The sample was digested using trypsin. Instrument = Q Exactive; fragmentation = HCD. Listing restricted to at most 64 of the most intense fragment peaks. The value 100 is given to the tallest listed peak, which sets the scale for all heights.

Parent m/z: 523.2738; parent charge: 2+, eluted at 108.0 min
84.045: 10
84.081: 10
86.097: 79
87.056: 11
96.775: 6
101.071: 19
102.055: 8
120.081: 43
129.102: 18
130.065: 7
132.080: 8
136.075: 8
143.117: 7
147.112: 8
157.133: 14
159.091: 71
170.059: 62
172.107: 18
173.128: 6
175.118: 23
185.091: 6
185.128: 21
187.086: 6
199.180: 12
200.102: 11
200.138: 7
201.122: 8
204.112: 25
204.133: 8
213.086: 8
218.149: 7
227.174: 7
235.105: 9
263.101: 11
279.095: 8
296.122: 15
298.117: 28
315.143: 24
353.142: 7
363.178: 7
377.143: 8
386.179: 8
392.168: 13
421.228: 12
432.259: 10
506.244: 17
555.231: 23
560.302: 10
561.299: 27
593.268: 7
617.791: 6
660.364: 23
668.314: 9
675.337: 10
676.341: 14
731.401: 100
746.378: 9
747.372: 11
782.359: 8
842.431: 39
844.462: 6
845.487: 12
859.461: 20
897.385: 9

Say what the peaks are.
y1 at 175.118; y4 at 432.259; y5 at 561.299; y6 at 660.364; y7 at 731.401; y8 at 859.461; b2 at 315.143; b3 at 386.179; y8-NH3 at 842.431; y8-H2O^2 at 421.228; b2-NH3 at 298.117; imm(E-H2O) at 84.045; imm(Q) at 101.071; imm(E) at 102.055; imm(W) at 159.091

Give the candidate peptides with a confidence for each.
1. WQAVESVAR, 0.99

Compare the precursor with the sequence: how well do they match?
theoretical_mz=523.2749; error=-2.1 ppm.

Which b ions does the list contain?
b2 and b3.